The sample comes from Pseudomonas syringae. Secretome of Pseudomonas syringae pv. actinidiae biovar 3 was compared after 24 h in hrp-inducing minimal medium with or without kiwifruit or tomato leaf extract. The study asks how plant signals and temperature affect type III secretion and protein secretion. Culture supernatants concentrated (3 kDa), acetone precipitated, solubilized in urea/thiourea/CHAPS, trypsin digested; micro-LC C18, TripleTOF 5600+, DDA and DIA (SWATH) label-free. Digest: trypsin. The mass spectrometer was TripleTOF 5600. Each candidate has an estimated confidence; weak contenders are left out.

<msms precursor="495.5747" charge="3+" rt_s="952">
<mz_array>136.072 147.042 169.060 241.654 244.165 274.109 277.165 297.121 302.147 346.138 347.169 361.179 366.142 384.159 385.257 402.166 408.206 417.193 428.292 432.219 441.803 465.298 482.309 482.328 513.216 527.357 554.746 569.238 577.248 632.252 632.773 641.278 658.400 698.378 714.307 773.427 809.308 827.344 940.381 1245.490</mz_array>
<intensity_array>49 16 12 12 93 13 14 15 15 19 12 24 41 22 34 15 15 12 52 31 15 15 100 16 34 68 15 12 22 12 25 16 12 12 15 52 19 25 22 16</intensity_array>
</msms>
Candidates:
* EGAGSFYDMVAIPK 90%
PTMs: none
Chemical formula: C67H101N15O21S
Intensity explained: 35%
Cleavages seen: 6 of 13
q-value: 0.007
Residues whose order the peaks leave open: E1-S5, F6-Y7, A11-I12, P13-K14
Ion assignments: {"b2-H2O": 169.060, "y2": 244.165, "b4-H2O": 297.121, "b5-H2O": 384.159, "b5": 402.166, "y4": 428.292, "y5": 527.357, "y6": 658.400, "y7": 773.427, "b8-H2O": 809.308}